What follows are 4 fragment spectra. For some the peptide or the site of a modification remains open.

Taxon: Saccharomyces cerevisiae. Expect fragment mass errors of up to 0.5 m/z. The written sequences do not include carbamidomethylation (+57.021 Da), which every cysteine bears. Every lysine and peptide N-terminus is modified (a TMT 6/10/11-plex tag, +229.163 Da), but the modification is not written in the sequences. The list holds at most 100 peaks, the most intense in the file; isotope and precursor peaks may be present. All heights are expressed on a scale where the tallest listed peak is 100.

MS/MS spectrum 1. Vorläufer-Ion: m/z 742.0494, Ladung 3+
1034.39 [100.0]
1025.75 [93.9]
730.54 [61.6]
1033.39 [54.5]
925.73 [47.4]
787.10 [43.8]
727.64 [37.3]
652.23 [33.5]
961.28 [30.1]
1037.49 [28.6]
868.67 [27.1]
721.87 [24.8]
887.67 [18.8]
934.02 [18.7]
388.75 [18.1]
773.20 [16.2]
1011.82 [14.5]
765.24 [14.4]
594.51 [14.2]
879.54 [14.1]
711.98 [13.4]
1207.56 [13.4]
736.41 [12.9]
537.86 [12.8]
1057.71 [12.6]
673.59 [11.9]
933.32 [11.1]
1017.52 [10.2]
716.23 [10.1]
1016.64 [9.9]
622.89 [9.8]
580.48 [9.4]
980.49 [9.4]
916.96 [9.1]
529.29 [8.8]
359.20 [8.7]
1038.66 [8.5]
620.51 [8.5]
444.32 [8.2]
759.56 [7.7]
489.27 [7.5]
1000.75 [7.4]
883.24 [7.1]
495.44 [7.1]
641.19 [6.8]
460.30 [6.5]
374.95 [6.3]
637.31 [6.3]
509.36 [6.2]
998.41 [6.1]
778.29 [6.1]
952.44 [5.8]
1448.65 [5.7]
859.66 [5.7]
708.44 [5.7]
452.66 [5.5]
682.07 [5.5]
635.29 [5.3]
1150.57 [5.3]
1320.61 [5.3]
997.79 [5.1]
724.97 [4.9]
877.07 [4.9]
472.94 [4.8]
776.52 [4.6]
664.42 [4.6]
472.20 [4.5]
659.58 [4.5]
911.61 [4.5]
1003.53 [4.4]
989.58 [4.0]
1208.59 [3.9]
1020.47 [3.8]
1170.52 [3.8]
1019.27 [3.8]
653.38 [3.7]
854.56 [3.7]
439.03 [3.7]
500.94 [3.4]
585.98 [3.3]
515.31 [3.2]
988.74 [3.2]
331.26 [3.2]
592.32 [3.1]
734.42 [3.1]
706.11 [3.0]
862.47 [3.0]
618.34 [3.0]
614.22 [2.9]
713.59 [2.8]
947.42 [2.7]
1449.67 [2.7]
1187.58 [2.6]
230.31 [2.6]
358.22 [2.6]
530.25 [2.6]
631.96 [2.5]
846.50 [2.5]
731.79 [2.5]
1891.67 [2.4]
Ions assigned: 489.27 -> y4+ | 652.23 -> y5+ | 765.24 -> y6+ | 879.54 -> y7+ | 980.49 -> y8+ | 1037.49 -> y9+ | 1150.57 -> y10+ | 1207.56 -> y11+ | 1320.61 -> y12+ | 1448.65 -> y13+ | 724.97 -> y13++ | 933.32 -> y16++ | 359.20 -> b1+ | 460.30 -> b2+ | 388.75 -> b4++ | 452.66 -> b5++ | 1017.52 -> b6+ | 509.36 -> b6++ | 537.86 -> b7++ | 1187.58 -> b8+ | 594.51 -> b8++ | 673.59 -> b10++ | 730.54 -> b11++ | 787.10 -> b12++ | 868.67 -> b13++ | 925.73 -> b14++ | 961.28 -> b15++ | 1025.75 -> b16++ | 358.22 -> y3-NH3+ | 472.20 -> y4-NH3+ | 635.29 -> y5-NH3+ | 1020.47 -> y9-NH3+ | 1016.64 -> b16-H2O++ | 331.26 -> a1+ | 592.32 -> a3+ | 622.89 -> b9++ or y16+++ | 721.87 -> b11-NH3++ or b11-H2O++ | 916.96 -> b14-NH3++ or b14-H2O++ | 653.38 -> y5+ M+1 | 1038.66 -> y9+ M+1 | 1208.59 -> y11+ M+1 | 1449.67 -> y13+ M+1
Suggested sequence: ETCRQLGLGTNIYNAER
Posterior probability: 99%
Mods: only the fixed ones
Bond coverage: 15 of 16
Neutral mass: 2223.126 Da

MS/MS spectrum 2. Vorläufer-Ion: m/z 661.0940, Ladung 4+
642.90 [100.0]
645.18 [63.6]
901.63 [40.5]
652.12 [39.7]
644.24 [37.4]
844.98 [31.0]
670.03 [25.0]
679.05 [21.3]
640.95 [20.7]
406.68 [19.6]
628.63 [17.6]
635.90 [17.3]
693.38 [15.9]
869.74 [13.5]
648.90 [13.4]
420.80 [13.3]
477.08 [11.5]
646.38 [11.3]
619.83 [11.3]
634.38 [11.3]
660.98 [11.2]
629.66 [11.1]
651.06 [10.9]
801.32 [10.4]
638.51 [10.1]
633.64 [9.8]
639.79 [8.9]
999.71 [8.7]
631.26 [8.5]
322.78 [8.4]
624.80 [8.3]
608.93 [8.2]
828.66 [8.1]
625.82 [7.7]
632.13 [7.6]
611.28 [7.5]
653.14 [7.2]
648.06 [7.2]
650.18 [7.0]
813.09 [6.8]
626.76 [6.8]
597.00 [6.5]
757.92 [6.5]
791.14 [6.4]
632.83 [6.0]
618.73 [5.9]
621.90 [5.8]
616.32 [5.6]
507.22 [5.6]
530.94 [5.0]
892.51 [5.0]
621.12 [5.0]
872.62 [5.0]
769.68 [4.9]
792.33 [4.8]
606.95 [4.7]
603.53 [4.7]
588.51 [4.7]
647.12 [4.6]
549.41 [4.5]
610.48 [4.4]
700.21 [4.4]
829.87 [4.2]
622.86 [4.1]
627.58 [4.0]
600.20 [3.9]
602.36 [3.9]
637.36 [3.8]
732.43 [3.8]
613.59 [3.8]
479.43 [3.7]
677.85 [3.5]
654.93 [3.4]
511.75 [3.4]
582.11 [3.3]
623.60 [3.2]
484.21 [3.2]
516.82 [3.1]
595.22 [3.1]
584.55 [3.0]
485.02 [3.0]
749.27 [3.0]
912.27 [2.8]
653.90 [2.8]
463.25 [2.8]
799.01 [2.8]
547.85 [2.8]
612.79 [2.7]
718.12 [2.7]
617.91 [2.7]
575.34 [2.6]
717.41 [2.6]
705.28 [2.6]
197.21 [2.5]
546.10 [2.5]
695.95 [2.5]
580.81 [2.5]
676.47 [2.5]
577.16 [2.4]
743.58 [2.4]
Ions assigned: 463.25 -> y2+ | 610.48 -> y3+ | 801.32 -> y9++ | 844.98 -> y10++ | 901.63 -> y11++ | 634.38 -> y12+++ | 999.71 -> y13++ | 507.22 -> b3+ | 644.24 -> b4+ | 322.78 -> b4++ | 420.80 -> b6++ | 693.38 -> b11++ or y7++
Suggested sequence: GGYHPVLSSEECEKM[+15.9949]SK
Posterior probability: 99%
Mods: oxidation on M15
Bond coverage: 8 of 16
Species: Saccharomyces cerevisiae
Neutral mass: 2640.347 Da

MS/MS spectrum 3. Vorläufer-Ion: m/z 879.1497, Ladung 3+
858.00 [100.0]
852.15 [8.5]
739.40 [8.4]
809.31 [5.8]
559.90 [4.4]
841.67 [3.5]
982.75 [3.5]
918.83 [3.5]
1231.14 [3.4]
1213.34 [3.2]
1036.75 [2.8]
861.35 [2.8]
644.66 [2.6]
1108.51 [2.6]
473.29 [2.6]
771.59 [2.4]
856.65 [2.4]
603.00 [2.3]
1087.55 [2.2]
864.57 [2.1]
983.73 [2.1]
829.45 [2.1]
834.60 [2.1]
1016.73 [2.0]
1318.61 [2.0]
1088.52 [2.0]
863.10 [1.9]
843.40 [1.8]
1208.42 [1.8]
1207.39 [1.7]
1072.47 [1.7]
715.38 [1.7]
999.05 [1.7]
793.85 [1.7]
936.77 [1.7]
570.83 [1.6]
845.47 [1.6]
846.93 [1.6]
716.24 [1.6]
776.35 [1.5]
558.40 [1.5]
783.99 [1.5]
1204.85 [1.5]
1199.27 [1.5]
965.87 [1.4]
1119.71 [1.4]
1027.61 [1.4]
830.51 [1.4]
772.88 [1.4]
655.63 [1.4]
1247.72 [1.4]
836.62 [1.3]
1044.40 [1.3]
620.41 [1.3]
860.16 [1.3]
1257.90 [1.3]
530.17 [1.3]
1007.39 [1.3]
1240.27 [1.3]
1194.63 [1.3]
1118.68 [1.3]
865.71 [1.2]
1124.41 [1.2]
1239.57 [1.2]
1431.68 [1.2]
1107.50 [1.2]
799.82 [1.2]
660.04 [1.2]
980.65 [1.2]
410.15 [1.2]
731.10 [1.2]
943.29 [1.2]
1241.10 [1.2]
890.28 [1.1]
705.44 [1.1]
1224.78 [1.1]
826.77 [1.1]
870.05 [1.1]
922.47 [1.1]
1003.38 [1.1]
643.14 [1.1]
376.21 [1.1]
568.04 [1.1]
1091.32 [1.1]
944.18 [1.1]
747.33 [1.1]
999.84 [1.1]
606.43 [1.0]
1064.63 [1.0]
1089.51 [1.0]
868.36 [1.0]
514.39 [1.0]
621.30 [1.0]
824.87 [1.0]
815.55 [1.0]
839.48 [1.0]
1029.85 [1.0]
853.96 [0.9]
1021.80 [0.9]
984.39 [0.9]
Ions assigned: none
Suggested sequence: no confident match
Neutral mass: 2634.427 Da

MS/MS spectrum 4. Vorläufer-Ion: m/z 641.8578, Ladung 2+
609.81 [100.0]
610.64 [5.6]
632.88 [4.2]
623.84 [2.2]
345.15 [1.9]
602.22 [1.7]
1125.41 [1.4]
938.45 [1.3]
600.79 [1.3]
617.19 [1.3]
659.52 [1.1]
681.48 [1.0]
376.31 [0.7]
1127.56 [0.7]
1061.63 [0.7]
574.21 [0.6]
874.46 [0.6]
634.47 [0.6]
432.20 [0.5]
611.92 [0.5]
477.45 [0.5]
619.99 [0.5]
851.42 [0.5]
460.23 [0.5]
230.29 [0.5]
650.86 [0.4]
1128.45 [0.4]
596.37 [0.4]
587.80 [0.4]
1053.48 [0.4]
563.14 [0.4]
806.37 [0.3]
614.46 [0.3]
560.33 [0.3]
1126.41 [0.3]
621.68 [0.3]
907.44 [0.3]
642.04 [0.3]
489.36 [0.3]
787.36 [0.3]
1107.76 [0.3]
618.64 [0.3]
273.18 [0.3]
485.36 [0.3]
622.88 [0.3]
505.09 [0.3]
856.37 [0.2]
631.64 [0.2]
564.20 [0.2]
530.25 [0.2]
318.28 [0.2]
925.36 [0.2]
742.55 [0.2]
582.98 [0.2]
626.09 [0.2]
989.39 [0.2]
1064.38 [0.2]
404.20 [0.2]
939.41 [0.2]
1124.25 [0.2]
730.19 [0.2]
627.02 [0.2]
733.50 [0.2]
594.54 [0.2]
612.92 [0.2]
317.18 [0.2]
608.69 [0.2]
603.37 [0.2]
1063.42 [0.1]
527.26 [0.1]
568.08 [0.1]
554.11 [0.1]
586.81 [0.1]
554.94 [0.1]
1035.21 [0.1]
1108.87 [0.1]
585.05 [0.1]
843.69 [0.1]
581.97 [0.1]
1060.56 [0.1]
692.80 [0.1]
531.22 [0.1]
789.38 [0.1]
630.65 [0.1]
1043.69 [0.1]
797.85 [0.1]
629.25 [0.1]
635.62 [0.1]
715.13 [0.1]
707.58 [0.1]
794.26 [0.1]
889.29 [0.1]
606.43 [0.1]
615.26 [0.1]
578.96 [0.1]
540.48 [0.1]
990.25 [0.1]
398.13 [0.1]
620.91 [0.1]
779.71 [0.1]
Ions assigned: none
Suggested sequence: unassigned
Neutral mass: 1281.701 Da